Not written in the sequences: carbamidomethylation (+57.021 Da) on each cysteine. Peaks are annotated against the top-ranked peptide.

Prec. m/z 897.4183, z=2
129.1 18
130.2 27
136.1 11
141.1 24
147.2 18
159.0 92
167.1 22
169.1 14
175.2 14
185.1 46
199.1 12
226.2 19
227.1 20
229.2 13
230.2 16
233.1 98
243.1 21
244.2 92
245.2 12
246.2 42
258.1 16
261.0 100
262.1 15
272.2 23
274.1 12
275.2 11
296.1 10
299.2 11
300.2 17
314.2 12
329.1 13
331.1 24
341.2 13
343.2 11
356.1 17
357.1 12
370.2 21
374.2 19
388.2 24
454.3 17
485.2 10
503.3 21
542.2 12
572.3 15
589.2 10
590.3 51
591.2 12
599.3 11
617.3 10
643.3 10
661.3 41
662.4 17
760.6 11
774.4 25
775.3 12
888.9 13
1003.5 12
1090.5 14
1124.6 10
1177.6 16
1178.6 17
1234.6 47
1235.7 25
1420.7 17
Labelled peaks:
mz,ion
147.2,y1 +K
244.2,y2 +P
331.1,y3 +S
388.2,y4 +G
503.3,y5 +D
590.3,y6 +S
661.3,y7 +A
774.4,y8 +L
1003.5,y10 +TQ
1090.5,y11 +S
1177.6,y12 +S
1234.6,y13 +G
1420.7,y14 +W
261.0,b2 +EM
374.2,b3 +L
617.3,b5 +WG
129.1,y1-H2O
226.2,y2-H2O
227.1,y2-NH3
314.2,y3-NH3
370.2,y4-H2O
485.2,y5-H2O
643.3,y7-H2O
243.1,b2-H2O
356.1,b3-H2O
542.2,b4-H2O
599.3,b5-H2O
233.1,a2
589.2,a5 or y12++
159.0,immonium W
591.2,y6 iso1
662.4,y7 iso1
775.3,y8 iso1
1235.7,y13 iso1
Proposed sequence: EMLWGSSTQLASDGSPK (0.99)
Theoretical neutral mass: 1792.8302 Da; Share of listed intensity explained: 66%; Order not shown by the fragments: E1-M2, T8-Q9

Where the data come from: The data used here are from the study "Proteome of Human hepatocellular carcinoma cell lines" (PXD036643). Material from Homo sapiens was analysed. The sample: run type: fraction series; strain: HCCLM3; material: cultured cells; health: hepatocellular carcinoma; medium: DMEM with 10% fetal bovine serum; extract: whole-cell lysate tryptic peptides, high-pH reversed-phase fractionated; fraction: 3. Digestion of the proteins employed trypsin. Peptides were fragmented with HCD and the spectra were recorded on Q Exactive HF. The fragment scans are low resolution (about ±0.5 m/z).